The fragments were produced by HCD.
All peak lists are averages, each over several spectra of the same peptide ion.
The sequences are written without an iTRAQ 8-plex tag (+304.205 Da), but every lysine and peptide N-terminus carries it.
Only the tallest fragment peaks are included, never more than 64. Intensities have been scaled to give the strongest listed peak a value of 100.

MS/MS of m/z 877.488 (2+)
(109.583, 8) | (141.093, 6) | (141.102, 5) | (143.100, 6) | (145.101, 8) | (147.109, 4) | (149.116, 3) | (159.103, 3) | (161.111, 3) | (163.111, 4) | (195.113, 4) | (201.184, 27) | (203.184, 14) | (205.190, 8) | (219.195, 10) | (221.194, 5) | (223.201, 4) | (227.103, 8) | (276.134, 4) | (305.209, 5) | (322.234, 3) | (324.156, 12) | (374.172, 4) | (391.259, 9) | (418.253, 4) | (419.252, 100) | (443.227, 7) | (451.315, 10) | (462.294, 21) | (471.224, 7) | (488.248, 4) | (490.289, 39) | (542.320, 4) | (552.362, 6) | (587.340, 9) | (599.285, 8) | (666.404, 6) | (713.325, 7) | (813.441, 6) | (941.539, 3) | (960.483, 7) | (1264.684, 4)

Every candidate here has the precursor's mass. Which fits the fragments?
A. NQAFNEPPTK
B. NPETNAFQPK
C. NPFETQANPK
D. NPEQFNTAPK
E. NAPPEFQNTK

NAPPEFQNTK, labeled E. In terms of matched b and y ions, the counts are 3 for A, 2 for B, 2 for C, 2 for D and 9 for E.

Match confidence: 99%
Ions assigned:
- b(1), 419.252
- b(2), 490.289
- a(2), 462.294
- int. PPE, 324.156
- y(1), 451.315
- a(1), 391.259
- b(3), 587.340
- int. PPEFQ, 599.285
- int. PE, 227.103
- int. PPEF, 471.224
- int. PPEFQN, 713.325
- y(2), 552.362
- y(3), 666.404
- b(5), 813.441
- intact tag, 305.209
- int. PEF, 374.172
- int. PP, 195.113
- int. FQ, 276.134
- y(8), 1264.684
- y(5), 941.539